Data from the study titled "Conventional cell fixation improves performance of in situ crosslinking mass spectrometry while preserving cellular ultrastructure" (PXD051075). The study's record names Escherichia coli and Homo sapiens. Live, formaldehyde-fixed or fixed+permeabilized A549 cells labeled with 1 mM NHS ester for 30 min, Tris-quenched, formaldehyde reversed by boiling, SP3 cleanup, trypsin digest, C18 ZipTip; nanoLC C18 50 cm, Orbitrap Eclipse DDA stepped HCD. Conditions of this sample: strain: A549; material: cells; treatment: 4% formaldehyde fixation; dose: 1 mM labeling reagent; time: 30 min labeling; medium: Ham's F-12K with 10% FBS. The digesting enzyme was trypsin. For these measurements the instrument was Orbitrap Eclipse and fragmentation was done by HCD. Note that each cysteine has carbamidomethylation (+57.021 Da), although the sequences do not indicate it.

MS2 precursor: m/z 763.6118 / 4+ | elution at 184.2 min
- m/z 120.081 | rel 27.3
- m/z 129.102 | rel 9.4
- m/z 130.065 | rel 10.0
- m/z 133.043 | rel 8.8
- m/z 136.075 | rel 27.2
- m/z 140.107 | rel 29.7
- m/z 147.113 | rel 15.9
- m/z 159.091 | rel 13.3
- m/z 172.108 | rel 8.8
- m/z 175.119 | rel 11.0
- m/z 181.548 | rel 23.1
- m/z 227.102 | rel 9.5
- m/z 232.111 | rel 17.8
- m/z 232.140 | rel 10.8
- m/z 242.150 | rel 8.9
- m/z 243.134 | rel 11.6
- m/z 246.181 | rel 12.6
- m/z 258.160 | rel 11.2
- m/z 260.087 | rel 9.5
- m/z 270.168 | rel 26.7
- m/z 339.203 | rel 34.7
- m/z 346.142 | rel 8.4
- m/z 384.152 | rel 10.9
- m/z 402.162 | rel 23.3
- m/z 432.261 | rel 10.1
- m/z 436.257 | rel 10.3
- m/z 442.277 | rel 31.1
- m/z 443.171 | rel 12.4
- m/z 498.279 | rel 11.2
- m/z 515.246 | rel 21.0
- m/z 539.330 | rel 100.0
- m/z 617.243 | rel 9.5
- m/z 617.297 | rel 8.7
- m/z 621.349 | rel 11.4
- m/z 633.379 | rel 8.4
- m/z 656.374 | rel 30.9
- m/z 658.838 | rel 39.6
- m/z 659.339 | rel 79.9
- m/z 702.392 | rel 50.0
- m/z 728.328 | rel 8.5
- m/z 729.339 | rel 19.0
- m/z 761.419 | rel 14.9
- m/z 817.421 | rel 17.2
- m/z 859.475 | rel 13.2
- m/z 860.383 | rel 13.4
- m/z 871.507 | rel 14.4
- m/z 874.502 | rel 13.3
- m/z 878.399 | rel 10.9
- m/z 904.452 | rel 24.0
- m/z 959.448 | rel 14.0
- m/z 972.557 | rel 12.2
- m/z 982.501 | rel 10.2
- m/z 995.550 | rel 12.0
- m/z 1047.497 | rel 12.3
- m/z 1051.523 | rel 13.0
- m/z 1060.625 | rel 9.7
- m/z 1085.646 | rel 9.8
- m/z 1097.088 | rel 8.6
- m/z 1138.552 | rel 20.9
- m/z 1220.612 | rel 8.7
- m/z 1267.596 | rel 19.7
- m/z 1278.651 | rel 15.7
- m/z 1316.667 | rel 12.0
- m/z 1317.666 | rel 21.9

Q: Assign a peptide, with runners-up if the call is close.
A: SGDAAIVDMVPGK[Propionyl]PMCVESFSDYPPLGR, probability 90%

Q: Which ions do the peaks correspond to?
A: 120.08 -> F immonium, 133.04 -> C(cam) immonium, 136.08 -> Y immonium, 175.12 -> y1, 232.14 -> y2, 242.15 -> GK[Propionyl] internal, 260.09 -> b3, 270.17 -> y5++, 339.20 -> PGK[Propionyl] internal, 346.14 -> VDM internal, 384.15 -> b5-H2O, 402.16 -> b5, 436.26 -> PGK[Propionyl]P internal, 442.28 -> y4, 515.25 -> b6, 539.33 -> y5, 617.24 -> PMCVE internal, 702.39 -> y6, 729.34 -> b8, 817.42 -> y7, 860.38 -> b9, 904.45 -> y8, 959.45 -> b10, 1051.52 -> y9, 1138.55 -> y10, 1267.60 -> y11

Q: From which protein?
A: Elongation factor 1-alpha 1 (EEF1A1, P68104, Homo sapiens), residues 396 to 423; the same sequence is also encoded elsewhere (other genes: 1).

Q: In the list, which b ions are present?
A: b3, b5, b6, b8, b9 and b10.